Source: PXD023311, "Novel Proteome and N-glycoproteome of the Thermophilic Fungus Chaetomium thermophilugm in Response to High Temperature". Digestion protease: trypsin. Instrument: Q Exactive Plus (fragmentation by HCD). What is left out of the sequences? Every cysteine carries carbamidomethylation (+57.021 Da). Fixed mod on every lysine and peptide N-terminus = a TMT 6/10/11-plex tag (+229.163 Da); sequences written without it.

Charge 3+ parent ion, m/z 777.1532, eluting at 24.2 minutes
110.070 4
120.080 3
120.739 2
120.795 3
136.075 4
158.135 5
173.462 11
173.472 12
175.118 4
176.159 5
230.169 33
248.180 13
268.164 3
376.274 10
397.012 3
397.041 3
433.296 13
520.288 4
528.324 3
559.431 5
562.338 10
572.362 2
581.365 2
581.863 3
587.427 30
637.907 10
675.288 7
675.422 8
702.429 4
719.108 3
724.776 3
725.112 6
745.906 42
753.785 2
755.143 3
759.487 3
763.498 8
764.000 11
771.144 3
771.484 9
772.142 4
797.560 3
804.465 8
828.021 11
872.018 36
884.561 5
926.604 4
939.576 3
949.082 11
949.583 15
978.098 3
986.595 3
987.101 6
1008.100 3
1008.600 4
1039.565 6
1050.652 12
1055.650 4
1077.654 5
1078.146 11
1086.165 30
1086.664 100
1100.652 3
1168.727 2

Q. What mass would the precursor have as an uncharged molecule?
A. 2328.438 Da, obtained as 3 × (m/z − 1.00728).

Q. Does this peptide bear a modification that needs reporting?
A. No, nothing to report.

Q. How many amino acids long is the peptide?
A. A total of 12 residues.

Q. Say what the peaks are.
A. y1 +K (376.274), y2 +G (433.296), y3 +E (562.338), y4 +L (675.422), y5 +E (804.465), y6++ +K (581.365), y7++ +I (637.907), y8++ +E (702.429), y11++ +PLE (872.018), b1 +K (587.427), b3 +PL (797.560), b4 +E (926.604), b5 +E (1055.650), b5++ (528.324), b6 +I (1168.727), b7++ +K (763.498), b8++ +E (828.021), b9++ +L (884.561), b10++ +E (949.082), y6-H2O++ (572.362), a1 (559.431), precursor-H2O+++ (771.144), precursor-NH3+++ (771.484), PLEEIK internal (939.576), intact tag (230.169), y6++ iso1 (581.863), b7++ iso1 (764.000), b10++ iso1 (949.583)

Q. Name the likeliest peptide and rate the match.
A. KPLEEIKELEGK
Reliability: 99%

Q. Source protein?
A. Reductase-like protein (CTHT_0041900, G0SAD6, Chaetomium thermophilum), residues 250 to 261.

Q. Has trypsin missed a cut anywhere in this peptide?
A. Number missed: 1, directly after K7.

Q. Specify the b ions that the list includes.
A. b1, b3, b4, b5, b6, b7, b8, b9 and b10.